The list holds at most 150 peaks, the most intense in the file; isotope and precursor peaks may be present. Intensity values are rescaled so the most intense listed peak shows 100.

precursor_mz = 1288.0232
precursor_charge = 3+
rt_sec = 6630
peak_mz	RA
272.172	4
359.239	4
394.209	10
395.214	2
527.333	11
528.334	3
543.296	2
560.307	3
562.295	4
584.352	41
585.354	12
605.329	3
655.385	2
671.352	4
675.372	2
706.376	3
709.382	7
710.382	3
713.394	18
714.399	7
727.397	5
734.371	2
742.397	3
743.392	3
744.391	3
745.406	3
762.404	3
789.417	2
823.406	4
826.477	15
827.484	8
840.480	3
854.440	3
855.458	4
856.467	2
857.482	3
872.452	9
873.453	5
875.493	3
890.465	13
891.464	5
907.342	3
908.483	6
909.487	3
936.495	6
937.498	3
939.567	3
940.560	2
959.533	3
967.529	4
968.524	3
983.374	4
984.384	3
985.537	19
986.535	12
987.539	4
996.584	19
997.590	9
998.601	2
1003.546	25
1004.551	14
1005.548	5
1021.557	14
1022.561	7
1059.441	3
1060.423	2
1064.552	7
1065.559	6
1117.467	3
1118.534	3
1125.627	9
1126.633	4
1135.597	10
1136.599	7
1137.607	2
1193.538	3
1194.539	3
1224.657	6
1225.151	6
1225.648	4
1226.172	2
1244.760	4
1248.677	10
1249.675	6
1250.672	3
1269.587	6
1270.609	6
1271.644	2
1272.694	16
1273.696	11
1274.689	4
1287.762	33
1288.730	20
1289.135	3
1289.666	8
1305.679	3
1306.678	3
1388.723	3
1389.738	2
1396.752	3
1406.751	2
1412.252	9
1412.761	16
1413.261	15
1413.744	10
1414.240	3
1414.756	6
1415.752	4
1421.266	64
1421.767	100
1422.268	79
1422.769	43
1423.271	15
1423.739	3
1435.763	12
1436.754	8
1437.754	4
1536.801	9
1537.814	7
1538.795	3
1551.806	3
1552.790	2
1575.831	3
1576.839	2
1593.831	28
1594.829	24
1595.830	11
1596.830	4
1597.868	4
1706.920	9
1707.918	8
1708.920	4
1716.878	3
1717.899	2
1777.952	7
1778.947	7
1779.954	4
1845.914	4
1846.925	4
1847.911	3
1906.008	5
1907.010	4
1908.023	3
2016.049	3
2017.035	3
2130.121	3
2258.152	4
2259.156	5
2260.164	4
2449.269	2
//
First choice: YLSLQTTTLPPAQPAFNLQALGTYFEGLLEGPALAR (confidence 99%)
Precursor mass error: +3.2 ppm
Intensity explained: 68%
Bonds covered: 20 of 35
Species: Homo sapiens
Precursor neutral mass: 3861.048 Da
Order taken from the database: Y1-Q5, P10-Q13, P14-L18, P32-A33, L34-R36
Fragment ions: 359.24 [y(3)] | 527.33 [y(5)] | 584.35 [y(6)] | 713.39 [y(7)] | 826.48 [y(8)] | 939.57 [y(9)] | 996.58 [y(10)] | 1125.63 [y(11)] | 1272.69 [y(12)] | 1435.76 [y(13)] | 1536.80 [y(14)] | 1593.83 [y(15)] | 1706.92 [y(16)] | 1777.95 [y(17)] | 1906.01 [y(18)] | 1224.66 [y(23)++] | 1421.27 [y(27)++] | 605.33 [b(5)] | 706.38 [b(6)] | 908.48 [b(8)] | 1021.56 [b(9)] | 709.38 [y(13)-H2O++] | 1575.83 [y(15)-H2O] | 1412.25 [y(27)-H2O++] | 789.42 [b(7)-H2O] | 890.47 [b(8)-H2O] | 1003.55 [b(9)-H2O] | 1396.75 [b(13)-H2O] | 394.21 [int. PPAQ] | 543.30 [int. PAFNL] | 562.30 [int. PPAQPA] | 671.35 [int. PAFNLQ] | 395.21 [int. PPAQ M+1] | 528.33 [y(5) M+1] | 585.35 [y(6) M+1] | 714.40 [y(7) M+1] | 827.48 [y(8) M+1] | 891.46 [b(8)-H2O M+1] | 909.49 [b(8) M+1] | 997.59 [y(10) M+1] | 998.60 [y(10) M+2] | 1004.55 [b(9)-H2O M+1] | 1005.55 [b(9)-H2O M+2] | 1022.56 [b(9) M+1] | 1126.63 [y(11) M+1] | 1225.15 [y(23)++ M+1] | 1225.65 [y(23)++ M+2] | 1273.70 [y(12) M+1] | 1274.69 [y(12) M+2] | 1412.76 [y(27)-H2O++ M+1] | 1413.26 [y(27)-H2O++ M+2] | 1421.77 [y(27)++ M+1] | 1422.27 [y(27)++ M+2] | 1422.77 [y(27)++ M+3] | 1436.75 [y(13) M+1] | 1437.75 [y(13) M+2] | 1537.81 [y(14) M+1] | 1576.84 [y(15)-H2O M+1] | 1594.83 [y(15) M+1] | 1595.83 [y(15) M+2] | 1596.83 [y(15) M+3] | 1707.92 [y(16) M+1] | 1708.92 [y(16) M+2] | 1778.95 [y(17) M+1] | 1779.95 [y(17) M+2] | 1907.01 [y(18) M+1] | 1908.02 [y(18) M+2]

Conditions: Taxon: Homo sapiens. Sample details: strain: U2OS; treatment: untreated; time: 0 h; extract: His10-SUMO-2 conjugate purification (denaturing). Proteolysis was carried out with trypsin. Fragmentation technique: HCD.